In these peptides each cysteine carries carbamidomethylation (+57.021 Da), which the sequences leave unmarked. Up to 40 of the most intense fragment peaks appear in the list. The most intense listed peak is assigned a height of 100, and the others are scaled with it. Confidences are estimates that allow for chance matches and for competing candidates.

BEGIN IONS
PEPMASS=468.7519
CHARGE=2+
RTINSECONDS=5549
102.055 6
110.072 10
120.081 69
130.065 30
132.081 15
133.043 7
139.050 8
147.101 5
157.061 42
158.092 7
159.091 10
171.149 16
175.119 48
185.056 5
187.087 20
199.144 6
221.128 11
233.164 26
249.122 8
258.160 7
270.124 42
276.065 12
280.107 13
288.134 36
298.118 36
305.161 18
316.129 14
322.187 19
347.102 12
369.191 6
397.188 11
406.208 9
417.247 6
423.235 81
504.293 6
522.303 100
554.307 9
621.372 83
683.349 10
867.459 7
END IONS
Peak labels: 175.119 y1 +R, 322.187 y2 +F, 423.235 y3 +T, 522.303 y4 +V, 621.372 y5 +V, 316.129 b2 +EW, 158.092 y1-NH3, 305.161 y2-NH3, 406.208 y3-NH3, 504.293 y4-H2O, 298.118 b2-H2O, 397.188 b3-H2O, 102.055 a1, 288.134 a2, 171.149 internal VV-CO, 199.144 internal VV, 221.128 internal TF-CO, 249.122 internal TF, 120.081 immonium F, 159.091 immonium W
Proposed sequence: EWVVTFR
How sure: secure
Mods: none
Elemental formula: C45H65N11O11
Calculated mass: 935.4865 Da
Cleavages seen: 5 of 6
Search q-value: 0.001
Protein match: Uncharacterized protein (CHLRE_01g025400v5, A0A2K3E6E5)

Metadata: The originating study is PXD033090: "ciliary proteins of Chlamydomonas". The specimen is from Chlamydomonas reinhardtii. The sample: strain: 21gr (CC-1690, mt+); genotype: wild type; material: cilia. Cleaved with trypsin. Peptides were fragmented with HCD and the spectra were recorded on Q Exactive HF.